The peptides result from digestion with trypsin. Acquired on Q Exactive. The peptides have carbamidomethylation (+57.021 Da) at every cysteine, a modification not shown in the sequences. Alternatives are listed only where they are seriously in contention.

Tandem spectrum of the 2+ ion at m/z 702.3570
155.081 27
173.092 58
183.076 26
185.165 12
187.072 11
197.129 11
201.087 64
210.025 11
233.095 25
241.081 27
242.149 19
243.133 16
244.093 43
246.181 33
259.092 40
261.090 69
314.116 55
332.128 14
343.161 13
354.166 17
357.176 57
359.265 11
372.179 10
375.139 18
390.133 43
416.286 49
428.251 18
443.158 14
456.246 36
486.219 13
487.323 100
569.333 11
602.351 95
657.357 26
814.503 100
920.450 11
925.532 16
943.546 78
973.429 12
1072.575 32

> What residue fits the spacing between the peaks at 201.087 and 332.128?
It works out to 131.041, which fits methionine (M) (residue mass 131.040).

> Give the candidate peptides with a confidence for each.
1. EAMEELVDAGLVK	0.99

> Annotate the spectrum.
a2 173.09
b2-H2O 183.08
int DA 187.07
b2 201.09
int ME-CO 233.10
int EE-H2O 241.08
int AGL 242.15
int EL 243.13
int DAG 244.09
y2 246.18
int EE 259.09
int ME 261.09
b3-H2O 314.12
b3 332.13
int VDAG 343.16
int EEL-H2O 354.17
int DAGL 357.18
y3 359.27
int EEL 372.18
int MEE 390.13
y4 416.29
b4-H2O 443.16
y5 487.32
y6 602.35
y8 814.50
y9-H2O 925.53
y9 943.55

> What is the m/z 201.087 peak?
mz=201.087; ion=b2; description=the first 2 residues (EA), charge 1+

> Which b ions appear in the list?
b2 and b3.

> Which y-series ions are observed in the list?
y2, y3, y4, y5, y6, y8 and y9.